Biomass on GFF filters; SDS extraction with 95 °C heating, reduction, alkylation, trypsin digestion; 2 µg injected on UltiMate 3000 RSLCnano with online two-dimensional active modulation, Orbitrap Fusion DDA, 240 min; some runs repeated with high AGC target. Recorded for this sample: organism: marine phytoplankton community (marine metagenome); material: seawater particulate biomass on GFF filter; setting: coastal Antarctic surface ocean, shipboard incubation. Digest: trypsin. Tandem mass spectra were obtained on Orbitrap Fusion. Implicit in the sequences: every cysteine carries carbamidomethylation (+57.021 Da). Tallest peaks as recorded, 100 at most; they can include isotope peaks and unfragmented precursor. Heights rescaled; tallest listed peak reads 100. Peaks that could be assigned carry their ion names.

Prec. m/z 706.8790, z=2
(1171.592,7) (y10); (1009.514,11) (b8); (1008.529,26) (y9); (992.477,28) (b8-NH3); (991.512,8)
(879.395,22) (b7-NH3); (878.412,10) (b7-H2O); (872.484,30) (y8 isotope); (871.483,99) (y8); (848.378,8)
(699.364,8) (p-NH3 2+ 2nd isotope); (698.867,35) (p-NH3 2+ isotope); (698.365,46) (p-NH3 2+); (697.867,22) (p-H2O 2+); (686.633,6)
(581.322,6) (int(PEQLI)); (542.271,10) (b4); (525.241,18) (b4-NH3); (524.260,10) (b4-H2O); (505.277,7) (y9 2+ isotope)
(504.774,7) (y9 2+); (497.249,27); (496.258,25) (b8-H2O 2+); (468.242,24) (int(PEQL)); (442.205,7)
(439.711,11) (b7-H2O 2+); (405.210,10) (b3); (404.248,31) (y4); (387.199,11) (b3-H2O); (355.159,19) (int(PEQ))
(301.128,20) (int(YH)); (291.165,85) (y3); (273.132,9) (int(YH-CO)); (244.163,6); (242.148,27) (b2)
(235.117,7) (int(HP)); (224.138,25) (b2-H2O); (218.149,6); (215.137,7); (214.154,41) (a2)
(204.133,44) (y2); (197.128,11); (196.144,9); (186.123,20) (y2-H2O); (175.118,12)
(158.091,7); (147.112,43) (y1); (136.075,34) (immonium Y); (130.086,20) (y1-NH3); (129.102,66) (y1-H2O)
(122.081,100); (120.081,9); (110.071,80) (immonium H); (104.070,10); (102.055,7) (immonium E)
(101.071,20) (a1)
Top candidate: QLYHPEQLISGK
ID confidence: tentative
Alternatives: QLYHPEQIISGK - tentative
The I/L forms fit the peaks equally well.